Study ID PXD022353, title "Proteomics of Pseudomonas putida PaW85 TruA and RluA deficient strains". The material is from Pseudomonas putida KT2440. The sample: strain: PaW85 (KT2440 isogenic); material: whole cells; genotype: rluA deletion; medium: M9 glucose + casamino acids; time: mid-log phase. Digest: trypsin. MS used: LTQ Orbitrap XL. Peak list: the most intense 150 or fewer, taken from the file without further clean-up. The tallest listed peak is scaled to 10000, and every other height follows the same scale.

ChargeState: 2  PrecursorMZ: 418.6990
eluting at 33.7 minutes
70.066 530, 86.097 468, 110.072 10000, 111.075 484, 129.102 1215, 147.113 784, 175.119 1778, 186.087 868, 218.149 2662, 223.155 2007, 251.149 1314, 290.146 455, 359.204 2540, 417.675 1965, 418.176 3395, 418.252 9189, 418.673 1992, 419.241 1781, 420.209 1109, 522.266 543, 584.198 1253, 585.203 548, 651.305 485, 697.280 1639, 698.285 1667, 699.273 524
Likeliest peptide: ANEYPSR
Reliability: 99%
PTMs: none
Chemical formula: C35H53N11O13
Monoisotopic mass: 835.3824 Da
Mass error: +1.2 ppm
Share of listed intensity explained: 13%
Cleavages seen: 4 of 6
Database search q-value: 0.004
Source protein: Glutamine transport ATP-binding protein GlnQ (glnQ, Q88D07)
Observed mass: 835.383 Da
Order not shown by the fragments: A1-N2, P5-S6
Ions assigned:
359.20: y3+
175.12: y1+
186.09: b2+
522.27: y4+
70.07: imm P
651.31: y5+